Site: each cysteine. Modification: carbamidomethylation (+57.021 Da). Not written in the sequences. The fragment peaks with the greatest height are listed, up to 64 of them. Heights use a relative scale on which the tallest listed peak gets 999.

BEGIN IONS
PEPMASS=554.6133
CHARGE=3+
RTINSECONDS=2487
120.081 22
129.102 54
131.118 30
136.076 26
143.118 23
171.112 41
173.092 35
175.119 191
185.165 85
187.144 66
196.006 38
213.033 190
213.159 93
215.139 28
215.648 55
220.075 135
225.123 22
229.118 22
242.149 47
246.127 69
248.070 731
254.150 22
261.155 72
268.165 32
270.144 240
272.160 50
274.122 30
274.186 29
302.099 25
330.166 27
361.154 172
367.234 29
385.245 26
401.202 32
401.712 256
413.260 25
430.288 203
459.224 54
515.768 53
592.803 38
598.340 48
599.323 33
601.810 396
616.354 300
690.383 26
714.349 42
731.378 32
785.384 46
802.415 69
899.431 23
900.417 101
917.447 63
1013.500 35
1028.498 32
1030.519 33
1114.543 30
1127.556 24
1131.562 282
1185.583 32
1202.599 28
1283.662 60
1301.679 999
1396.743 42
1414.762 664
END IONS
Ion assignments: internal-VA-CO = 143.12, internal-VA = 171.11, internal-AT = 173.09, y1 = 175.12, internal-IV-CO = 185.17, internal-TL-CO = 187.14, internal-IV = 213.16, internal-TL = 215.14, y3++ = 215.65, a2 = 220.08, internal-LD = 229.12, internal-CI-CO = 246.13, b2 = 248.07, internal-VAT-H2O = 254.15, internal-VAT = 272.16, internal-CI = 274.12, internal-DAD = 302.10, internal-TLD = 330.17, b3 = 361.15, internal-IVAT = 385.25, internal-ATLD = 401.20, y7++ = 401.71, y3-NH3 = 413.26, y3 = 430.29, y8++ = 459.22, y9++ = 515.77, y11-H2O++ = 592.80, y5-H2O = 598.34, y5-NH3 = 599.32, y11++ = 601.81, y5 = 616.35, y6-NH3 = 714.35, y6 = 731.38, y7-NH3 = 785.38, y7 = 802.42, y8-H2O = 899.43, y8-NH3 = 900.42, y8 = 917.45, y9-NH3 = 1013.50, y9 = 1030.52, y10-NH3 = 1114.54, y11-NH3 = 1185.58, y12-H2O = 1283.66, y12 = 1301.68, y13-H2O = 1396.74, y13 = 1414.76
Peptide: SCIVATLDADADVRR
P(correct): 99%
Theoretical neutral mass: 1660.8203 Da | Explained intensity: 82% | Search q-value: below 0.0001 | Protein match: Importin N-terminal domain-containing protein (SMACR_05388, A0A8S8ZIZ8) | Organism: Sordaria macrospora | Measured neutral mass: 1660.818 Da | Order not shown by the fragments: S1-C2, A5-T6, A11-D12, V13-R14

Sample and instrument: Species: Sordaria macrospora. The sample: strain: R19027 (wild type); genotype: wild type; genome: PRJNA391581; material: mycelium; time: 7 days; medium: BMM liquid medium; method: trypsin digestion, pH 8. Enzymatic digestion was performed using trypsin.